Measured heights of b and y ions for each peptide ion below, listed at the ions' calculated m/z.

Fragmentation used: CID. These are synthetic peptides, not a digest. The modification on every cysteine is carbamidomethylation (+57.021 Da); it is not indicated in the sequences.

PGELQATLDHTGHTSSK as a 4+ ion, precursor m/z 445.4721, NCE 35
<pre>
- (147.11, 0.011) [y1]
- (155.08, 0.033) [b2]
- (161.09, 0.001) [y3++]
- (187.10, 0.047) [y5+++]
- (211.62, 0.010) [y4++]
- (234.14, 0.012) [y2]
- (280.15, 0.019) [y5++]
- (284.12, 0.091) [b3]
- (285.48, 0.088) [y8+++]
- (308.66, 0.024) [y6++]
- (321.18, 0.029) [y3]
- (323.82, 0.024) [y9+++]
- (359.18, 0.079) [y7++]
- (361.51, 0.106) [y10+++]
- (395.19, 0.446) [y11+++]
- (397.21, 0.361) [b4]
- (418.87, 0.292) [y12+++]
- (422.22, 0.117) [y4]
- (427.71, 0.257) [y8++]
- (453.22, 0.064) [b13+++]
- (461.56, 0.011) [y13+++]
- (485.22, 0.321) [y9++]
- (525.27, 0.319) [b5]
- (531.76, 0.020) [b10++]
- (541.76, 0.525) [y10++]
- (542.27, 0.372) [y15+++]
- (544.93, 0.127) [b16+++]
- (559.28, 0.036) [y5]
- (561.28, 0.100) [y16+++]
- (582.29, 0.021) [b11++]
- (592.29, 0.928) [y11++]
- (596.30, 0.203) [b6]
- (610.80, 0.046) [b12++]
- (616.30, 0.028) [y6]
- (627.81, 1.000) [y12++]
- (679.33, 0.085) [b13++]
- (691.84, 0.028) [y13++]
- (697.35, 0.045) [b7]
- (717.35, 0.024) [y7]
- (748.38, 0.022) [y14++]
- (810.44, 0.004) [b8]
- (841.41, 0.001) [y16++]
- (854.41, 0.008) [y8]
- (925.46, 0.021) [b9]
- (969.44, 0.008) [y9]
- (1062.52, 0.001) [b10]
- (1082.52, 0.001) [y10]
</pre>

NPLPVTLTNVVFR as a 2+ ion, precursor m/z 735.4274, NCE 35
<pre>
- (212.10, 0.030) [b2]
- (322.19, 0.025) [y2]
- (325.19, 0.225) [b3]
- (368.21, 0.001) [y6++]
- (421.26, 0.030) [y3]
- (422.24, 0.010) [b4]
- (475.28, 0.002) [y8++]
- (520.32, 0.011) [y4]
- (521.31, 0.024) [b5]
- (573.34, 0.091) [y10++]
- (622.36, 0.017) [b6]
- (629.88, 0.344) [y11++]
- (634.37, 0.035) [y5]
- (678.41, 0.054) [y12++]
- (836.49, 0.012) [b8]
- (848.50, 0.049) [y7]
- (949.55, 0.083) [y8]
- (950.53, 0.047) [b9]
- (1048.61, 0.031) [y9]
- (1049.60, 0.031) [b10]
- (1145.67, 1.000) [y10]
- (1148.67, 0.020) [b11]
- (1258.75, 0.020) [y11]
- (1295.74, 0.006) [b12]
</pre>

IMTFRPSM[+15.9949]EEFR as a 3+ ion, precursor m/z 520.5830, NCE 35
<pre>
- (175.12, 0.013) [y1]
- (226.12, 0.004) [y3++]
- (245.13, 0.103) [b2]
- (290.64, 0.004) [y4++]
- (322.19, 0.029) [y2]
- (325.18, 0.003) [b5++]
- (346.18, 0.020) [b3]
- (364.16, 0.006) [y5++]
- (417.22, 0.007) [b7++]
- (451.23, 0.005) [y3]
- (456.20, 0.014) [y7++]
- (493.25, 0.031) [b4]
- (534.25, 0.025) [y8++]
- (555.26, 0.003) [b9++]
- (580.27, 0.005) [y4]
- (607.78, 0.093) [y9++]
- (619.78, 0.013) [b10++]
- (649.35, 0.058) [b5]
- (658.31, 1.000) [y10++]
- (693.32, 0.007) [b11++]
- (723.83, 0.147) [y11++]
- (727.31, 0.007) [y5]
- (746.40, 0.001) [b6]
- (814.34, 0.008) [y6]
- (833.43, 0.001) [b7]
- (911.39, 0.005) [y7]
- (980.47, 0.001) [b8]
- (1067.49, 0.001) [y8]
</pre>

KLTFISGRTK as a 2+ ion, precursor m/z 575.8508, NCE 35
<pre>
- (242.19, 0.094) [b2]
- (248.16, 0.023) [y2]
- (302.20, 0.022) [b5++]
- (331.20, 0.025) [y6++]
- (343.23, 0.043) [b3]
- (374.22, 0.034) [b7++]
- (404.26, 0.069) [y3]
- (404.74, 0.069) [y7++]
- (452.27, 0.240) [b8++]
- (455.26, 0.137) [y8++]
- (461.28, 0.666) [y4]
- (490.30, 0.114) [b4]
- (502.80, 0.218) [b9++]
- (511.80, 1.000) [y9++]
- (548.32, 0.507) [y5]
- (603.39, 0.091) [b5]
- (661.40, 0.225) [y6]
- (690.42, 0.101) [b6]
- (747.44, 0.033) [b7]
- (808.47, 0.177) [y7]
- (903.54, 0.062) [b8]
- (909.52, 0.397) [y8]
- (1004.59, 0.095) [b9]
- (1022.60, 0.195) [y9]
</pre>

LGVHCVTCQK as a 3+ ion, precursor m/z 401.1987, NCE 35
<pre>
- (138.09, 0.001) [y2++]
- (147.11, 0.032) [y1]
- (171.11, 0.047) [b2]
- (204.12, 0.009) [b4++]
- (218.10, 0.012) [y3++]
- (268.63, 0.045) [y4++]
- (270.18, 0.033) [b3]
- (275.17, 0.006) [y2]
- (284.14, 0.023) [b5++]
- (318.16, 0.005) [y5++]
- (333.67, 0.031) [b6++]
- (384.20, 0.069) [b7++]
- (407.24, 0.009) [b4]
- (435.20, 0.072) [y3]
- (464.21, 0.009) [b8++]
- (466.71, 0.101) [y7++]
- (516.24, 0.281) [y8++]
- (528.24, 0.006) [b9++]
- (536.25, 0.222) [y4]
- (544.75, 1.000) [y9++]
- (567.27, 0.009) [b5]
- (635.32, 0.032) [y5]
- (666.34, 0.009) [b6]
- (767.39, 0.004) [b7]
- (795.35, 0.027) [y6]
- (927.42, 0.001) [b8]
- (932.41, 0.001) [y7]
</pre>

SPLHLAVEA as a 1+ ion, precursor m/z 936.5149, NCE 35
<pre>
- (298.18, 0.004) [b3]
- (435.24, 0.090) [b4]
- (502.29, 0.015) [y5]
- (548.32, 0.247) [b5]
- (619.36, 0.444) [b6]
- (639.35, 0.245) [y6]
- (718.42, 1.000) [b7]
- (752.43, 0.066) [y7]
- (847.47, 0.798) [b8]
- (849.48, 0.026) [y8]
</pre>

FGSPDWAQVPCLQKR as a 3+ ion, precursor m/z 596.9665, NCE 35
<pre>
- (175.12, 0.007) [y1]
- (205.10, 0.054) [b2]
- (216.14, 0.003) [y3++]
- (272.68, 0.006) [y4++]
- (292.13, 0.083) [b3]
- (303.21, 0.008) [y2]
- (352.70, 0.012) [y5++]
- (389.18, 0.019) [b4]
- (401.22, 0.079) [y6++]
- (431.27, 0.021) [y3]
- (450.76, 0.039) [y7++]
- (504.21, 0.020) [b5]
- (514.79, 0.056) [y8++]
- (544.36, 0.030) [y4]
- (550.31, 0.107) [y9++]
- (643.35, 0.439) [y10++]
- (690.29, 0.051) [b6]
- (700.86, 0.086) [y11++]
- (704.39, 0.048) [y5]
- (749.39, 1.000) [y12++]
- (761.33, 0.021) [b7]
- (792.90, 0.400) [y13++]
- (801.44, 0.078) [y6]
- (807.89, 0.028) [b14++]
- (821.41, 0.305) [y14++]
- (889.38, 0.014) [b8]
- (900.51, 0.007) [y7]
- (988.45, 0.008) [b9]
- (1028.57, 0.010) [y8]
- (1099.60, 0.001) [y9]
- (1245.54, 0.001) [b11]
- (1285.68, 0.001) [y10]
</pre>

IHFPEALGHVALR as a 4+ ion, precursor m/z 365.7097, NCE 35
<pre>
- (175.12, 0.007) [y1]
- (180.12, 0.001) [y3++]
- (199.13, 0.015) [y5+++]
- (199.61, 0.015) [b3++]
- (218.13, 0.002) [y6+++]
- (229.66, 0.012) [y4++]
- (248.14, 0.026) [b4++]
- (251.15, 0.117) [b2]
- (255.83, 0.182) [y7+++]
- (279.51, 0.229) [y8+++]
- (288.20, 0.014) [y2]
- (312.66, 0.616) [b5++]
- (322.52, 0.010) [y9+++]
- (326.70, 0.579) [y6++]
- (334.84, 0.017) [b9+++]
- (348.18, 0.372) [b6++]
- (354.87, 0.027) [y10+++]
- (359.24, 0.050) [y3]
- (367.87, 0.001) [b10+++]
- (383.24, 0.642) [y7++]
- (398.22, 0.433) [b3]
- (403.90, 0.044) [y11+++]
- (404.72, 0.105) [b7++]
- (418.76, 1.000) [y8++]
- (429.24, 0.001) [b12+++]
- (433.23, 0.004) [b8++]
- (449.58, 0.033) [y12+++]
- (458.31, 0.036) [y4]
- (483.28, 0.048) [y9++]
- (495.27, 0.012) [b4]
- (501.76, 0.010) [b9++]
- (531.81, 0.006) [y10++]
- (595.37, 0.003) [y5]
- (605.34, 0.001) [y11++]
- (624.31, 0.121) [b5]
- (643.36, 0.001) [b12++]
- (652.39, 0.006) [y6]
- (695.35, 0.069) [b6]
- (865.46, 0.001) [b8]
</pre>

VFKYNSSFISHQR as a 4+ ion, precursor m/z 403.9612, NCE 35
<pre>
- (147.42, 0.005) [y3+++]
- (152.09, 0.001) [y2++]
- (175.12, 0.009) [y1]
- (176.43, 0.003) [y4+++]
- (188.12, 0.001) [b3++]
- (214.12, 0.001) [y5+++]
- (220.62, 0.014) [y3++]
- (247.14, 0.021) [b2]
- (263.15, 0.004) [y6+++]
- (264.14, 0.012) [y4++]
- (269.65, 0.001) [b4++]
- (292.16, 0.006) [y7+++]
- (303.18, 0.019) [y2]
- (320.68, 0.021) [y5++]
- (321.17, 0.021) [y8+++]
- (326.68, 0.009) [b5++]
- (359.18, 0.008) [y9+++]
- (370.19, 0.010) [b6++]
- (375.24, 0.012) [b3]
- (394.21, 0.090) [y6++]
- (413.54, 0.004) [y10+++]
- (413.71, 0.004) [b7++]
- (437.73, 0.057) [y7++]
- (440.24, 0.018) [y3]
- (480.24, 0.008) [b12+++]
- (481.25, 0.024) [y8++]
- (487.24, 0.009) [b8++]
- (505.26, 1.000) [y12+++]
- (527.27, 0.031) [y4]
- (538.27, 0.016) [y9++]
- (538.30, 0.016) [b4]
- (587.30, 0.001) [b10++]
- (619.80, 0.094) [y10++]
- (640.35, 0.010) [y5]
- (652.35, 0.005) [b5]
- (683.85, 0.003) [y11++]
- (739.38, 0.002) [b6]
- (787.42, 0.003) [y6]
- (826.41, 0.001) [b7]
- (874.45, 0.005) [y7]
- (961.48, 0.001) [y8]
- (973.48, 0.001) [b8]
</pre>

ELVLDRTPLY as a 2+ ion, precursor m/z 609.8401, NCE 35
<pre>
- (182.08, 0.089) [y1]
- (243.13, 0.239) [b2]
- (295.17, 0.048) [y2]
- (325.19, 0.022) [y5++]
- (342.20, 0.264) [b3]
- (392.22, 0.561) [y3]
- (414.23, 0.004) [b7++]
- (439.24, 0.240) [y7++]
- (455.29, 0.098) [b4]
- (462.76, 0.144) [b8++]
- (488.78, 0.239) [y8++]
- (493.27, 0.165) [y4]
- (519.30, 0.592) [b9++]
- (545.32, 0.030) [y9++]
- (570.31, 0.065) [b5]
- (649.37, 0.310) [y5]
- (726.41, 0.104) [b6]
- (764.39, 0.894) [y6]
- (827.46, 0.581) [b7]
- (877.48, 1.000) [y7]
- (924.51, 0.083) [b8]
- (976.55, 0.422) [y8]
- (1037.60, 0.255) [b9]
- (1089.63, 0.003) [y9]
</pre>

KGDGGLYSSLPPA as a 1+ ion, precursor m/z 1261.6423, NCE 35
<pre>
- (358.17, 0.001) [b4]
- (397.24, 0.001) [y4]
- (415.19, 0.003) [b5]
- (484.28, 0.002) [y5]
- (528.28, 0.022) [b6]
- (571.31, 0.001) [y6]
- (691.34, 0.051) [b7]
- (734.37, 0.005) [y7]
- (778.37, 0.040) [b8]
- (847.46, 0.017) [y8]
- (865.41, 0.038) [b9]
- (904.48, 0.001) [y9]
- (961.50, 0.022) [y10]
- (978.49, 1.000) [b10]
- (1075.54, 0.061) [b11]
- (1076.53, 0.004) [y11]
- (1133.55, 0.013) [y12]
- (1172.59, 0.042) [b12]
</pre>

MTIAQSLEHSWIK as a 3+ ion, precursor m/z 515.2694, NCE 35
<pre>
- (147.11, 0.001) [y1]
- (233.10, 0.070) [b2]
- (260.20, 0.005) [y2]
- (267.16, 0.004) [y4++]
- (335.69, 0.008) [y5++]
- (346.18, 0.008) [b3]
- (400.21, 0.014) [y6++]
- (417.22, 0.014) [b4]
- (446.28, 0.009) [y3]
- (456.75, 0.010) [y7++]
- (500.27, 0.076) [y8++]
- (506.25, 0.130) [b9++]
- (533.31, 0.020) [y4]
- (545.28, 0.004) [b5]
- (549.77, 0.006) [b10++]
- (564.30, 0.056) [y9++]
- (599.81, 0.330) [y10++]
- (632.31, 0.014) [b6]
- (642.81, 0.014) [b11++]
- (656.36, 1.000) [y11++]
- (670.37, 0.013) [y5]
- (699.35, 0.010) [b12++]
- (706.88, 0.577) [y12++]
- (745.39, 0.006) [b7]
- (799.41, 0.013) [y6]
- (874.43, 0.001) [b8]
- (912.49, 0.002) [y7]
- (999.53, 0.006) [y8]
- (1011.49, 0.001) [b9]
- (1098.52, 0.001) [b10]
- (1127.58, 0.001) [y9]
- (1198.62, 0.001) [y10]
</pre>

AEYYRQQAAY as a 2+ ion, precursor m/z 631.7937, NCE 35
<pre>
- (182.08, 0.027) [y1]
- (201.09, 0.018) [b2]
- (253.12, 0.080) [y2]
- (324.16, 0.032) [y3]
- (342.16, 0.001) [b5++]
- (364.15, 0.031) [b3]
- (368.69, 0.001) [y6++]
- (450.22, 0.005) [y7++]
- (452.21, 0.027) [y4]
- (470.22, 0.025) [b7++]
- (505.74, 0.230) [b8++]
- (527.21, 0.156) [b4]
- (531.75, 0.257) [y8++]
- (541.26, 1.000) [b9++]
- (580.27, 0.025) [y5]
- (596.28, 0.006) [y9++]
- (683.31, 0.046) [b5]
- (736.37, 0.046) [y6]
- (811.37, 0.042) [b6]
- (899.44, 0.042) [y7]
- (939.43, 0.113) [b7]
- (1010.47, 0.214) [b8]
- (1062.50, 0.049) [y8]
- (1081.51, 0.102) [b9]
</pre>

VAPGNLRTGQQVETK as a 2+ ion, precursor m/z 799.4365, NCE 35
<pre>
- (248.16, 0.034) [y2]
- (268.17, 0.003) [b3]
- (325.19, 0.001) [b4]
- (377.20, 0.017) [y3]
- (395.21, 0.002) [y7++]
- (433.75, 0.001) [b9++]
- (439.23, 0.003) [b5]
- (497.78, 0.001) [b10++]
- (523.78, 0.002) [y9++]
- (552.31, 0.004) [b6]
- (561.80, 0.013) [b11++]
- (580.33, 0.001) [y10++]
- (604.33, 0.008) [y5]
- (611.34, 0.005) [b12++]
- (637.35, 0.007) [y11++]
- (665.86, 0.004) [y12++]
- (675.86, 0.012) [b13++]
- (708.42, 0.026) [b7]
- (714.38, 1.000) [y13++]
- (726.38, 0.012) [b14++]
- (732.39, 0.006) [y6]
- (749.90, 0.087) [y14++]
- (789.41, 0.031) [y7]
- (809.46, 0.005) [b8]
- (866.48, 0.007) [b9]
- (890.46, 0.024) [y8]
- (994.54, 0.021) [b10]
- (1046.56, 0.023) [y9]
- (1122.60, 0.037) [b11]
- (1159.64, 0.013) [y10]
- (1221.67, 0.065) [b12]
- (1273.69, 0.004) [y11]
- (1330.71, 0.011) [y12]
- (1350.71, 0.127) [b13]
- (1427.76, 0.036) [y13]
- (1451.76, 0.019) [b14]
- (1498.80, 0.001) [y14]
</pre>